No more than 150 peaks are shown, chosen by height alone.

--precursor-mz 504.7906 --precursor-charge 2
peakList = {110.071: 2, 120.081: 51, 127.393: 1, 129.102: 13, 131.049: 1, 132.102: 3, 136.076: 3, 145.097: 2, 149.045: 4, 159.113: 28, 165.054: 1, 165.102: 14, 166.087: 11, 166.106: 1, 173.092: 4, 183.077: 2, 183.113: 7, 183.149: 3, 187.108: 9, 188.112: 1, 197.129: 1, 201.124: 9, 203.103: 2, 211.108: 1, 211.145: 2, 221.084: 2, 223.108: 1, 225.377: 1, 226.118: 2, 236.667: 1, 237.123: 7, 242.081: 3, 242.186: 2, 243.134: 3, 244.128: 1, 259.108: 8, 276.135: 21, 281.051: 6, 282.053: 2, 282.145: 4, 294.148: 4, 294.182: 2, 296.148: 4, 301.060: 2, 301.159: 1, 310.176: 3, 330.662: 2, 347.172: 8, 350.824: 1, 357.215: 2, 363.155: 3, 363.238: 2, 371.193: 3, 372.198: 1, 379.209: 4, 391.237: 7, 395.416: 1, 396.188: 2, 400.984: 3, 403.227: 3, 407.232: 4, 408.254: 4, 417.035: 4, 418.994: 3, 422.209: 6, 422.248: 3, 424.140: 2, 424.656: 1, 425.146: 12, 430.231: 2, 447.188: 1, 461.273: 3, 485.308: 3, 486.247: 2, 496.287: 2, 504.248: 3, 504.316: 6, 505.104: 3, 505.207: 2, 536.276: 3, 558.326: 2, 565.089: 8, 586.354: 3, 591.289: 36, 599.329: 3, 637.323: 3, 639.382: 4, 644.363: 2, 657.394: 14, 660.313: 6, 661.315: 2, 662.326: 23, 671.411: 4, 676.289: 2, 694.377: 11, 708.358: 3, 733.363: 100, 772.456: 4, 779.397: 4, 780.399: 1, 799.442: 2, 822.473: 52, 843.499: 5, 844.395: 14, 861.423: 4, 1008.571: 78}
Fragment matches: y1 (166.09), y2 (237.12), y6 (694.38), y7 (822.47), y8++ (461.27), b2 (187.11), b4 (430.23), b5 (558.33), b6 (671.41), b7 (772.46), b8 (843.50), b8++ (422.25), y7-NH3++ (403.23), a2 (159.11), p (1008.57), internal DKI (357.22), internal KDKI (485.31), Imm-F (120.08), b2 isotope (188.11)
Putative peptide: SVKDKITAF
ID confidence: 0.99
Other contenders: -
Calculated monoisotopic mass: 1007.5651 Da
Matched intensity: 37%
Bonds covered: 8 of 8
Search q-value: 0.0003
Protein: Complex I assembly factor ACAD9, mitochondrial (ACAD9, Q9H845)
Protein positions: 237-245
Neutral mass: 1007.567 Da
Order taken from the database: none

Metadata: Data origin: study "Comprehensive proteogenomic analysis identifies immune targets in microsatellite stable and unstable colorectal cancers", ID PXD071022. The sample analysed here came from Homo sapiens. Experimental condition: material: primary tumor tissue (colon); clinical group: colorectal adenocarcinoma; extract: HLA class I peptides (W6/32 immunoprecipitation). No protease digestion was performed before the peptides were measured. The data come from Orbitrap Ascend.